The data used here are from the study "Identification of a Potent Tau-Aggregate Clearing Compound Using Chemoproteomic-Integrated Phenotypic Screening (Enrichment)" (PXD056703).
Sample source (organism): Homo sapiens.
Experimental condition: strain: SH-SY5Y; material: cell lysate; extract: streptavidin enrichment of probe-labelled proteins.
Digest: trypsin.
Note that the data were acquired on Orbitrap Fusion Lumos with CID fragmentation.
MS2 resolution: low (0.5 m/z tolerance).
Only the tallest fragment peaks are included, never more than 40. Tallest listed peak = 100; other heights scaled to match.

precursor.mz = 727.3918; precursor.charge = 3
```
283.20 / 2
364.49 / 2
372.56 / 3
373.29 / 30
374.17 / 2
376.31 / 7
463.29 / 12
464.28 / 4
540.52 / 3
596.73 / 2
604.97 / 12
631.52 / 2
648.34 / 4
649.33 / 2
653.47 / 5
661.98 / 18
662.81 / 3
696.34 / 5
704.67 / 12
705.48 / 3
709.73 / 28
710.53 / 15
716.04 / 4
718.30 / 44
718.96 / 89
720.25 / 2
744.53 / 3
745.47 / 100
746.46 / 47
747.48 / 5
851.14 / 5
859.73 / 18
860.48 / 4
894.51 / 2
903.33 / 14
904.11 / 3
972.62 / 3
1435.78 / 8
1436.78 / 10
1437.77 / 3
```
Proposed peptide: K[+229.1629]QAEETYENIPGQSK[+229.1629] (fair); [+229.1629]-KQAEETYENIPGQSK[+229.1629] (speculative)
These differ only in where the modification sits.
Precursor neutral mass: 2179.154 Da
Identified fragments under the best match: 376.31 = y1, 463.29 = y2, 648.34 = y4, 745.47 = y5, 373.29 = y5^2, 972.62 = y7, 604.97 = b8^2, 661.98 = b9^2, 1435.78 = b10, 718.30 = b10^2, 859.73 = b13^2, 709.73 = b10-H2O^2 or b10-NH3^2, 464.28 = y2 13C, 649.33 = y4 13C, 746.46 = y5 13C